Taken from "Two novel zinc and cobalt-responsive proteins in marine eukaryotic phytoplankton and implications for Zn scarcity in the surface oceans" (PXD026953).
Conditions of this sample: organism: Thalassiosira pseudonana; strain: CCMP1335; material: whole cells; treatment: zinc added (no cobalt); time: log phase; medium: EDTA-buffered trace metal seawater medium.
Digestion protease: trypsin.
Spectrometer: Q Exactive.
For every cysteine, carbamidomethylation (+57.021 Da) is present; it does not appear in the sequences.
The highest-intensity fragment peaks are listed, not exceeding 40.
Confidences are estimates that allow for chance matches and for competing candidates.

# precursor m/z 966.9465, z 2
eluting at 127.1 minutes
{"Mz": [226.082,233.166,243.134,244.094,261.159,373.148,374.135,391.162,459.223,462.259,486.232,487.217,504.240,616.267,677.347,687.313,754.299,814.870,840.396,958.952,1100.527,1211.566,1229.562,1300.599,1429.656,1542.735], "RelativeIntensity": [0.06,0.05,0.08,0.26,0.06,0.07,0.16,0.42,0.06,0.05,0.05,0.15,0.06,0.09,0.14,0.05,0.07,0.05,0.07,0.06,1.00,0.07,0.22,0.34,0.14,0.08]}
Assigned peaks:
1100.527  y9
391.162  b3
1300.599  y11
244.094  b2
1229.562  y10
374.135  b3-17
487.217  b4-17
1429.656  y12
677.347  y6
616.267  b5-17
243.134  internal LE
1542.735  y13
1211.566  y10-18
373.148  b3-18
840.396  y7
504.240  b4
226.082  b2-18
261.159  internal FL
486.232  b4-18
462.259  y4
233.166  internal FL-28
First choice: QDFLEAEPYYSQDTVK (prob. 99%)
Mods: none
Monoisotopic mass: 1931.8789 Da
Mass error: -0.2 ppm
Explained intensity: 93%
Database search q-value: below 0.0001
Protein: ferredoxin--NADP(+) reductase (THAPSDRAFT_25892, B8CGL9)
Position in protein: 32-47
Measured neutral mass: 1931.878 Da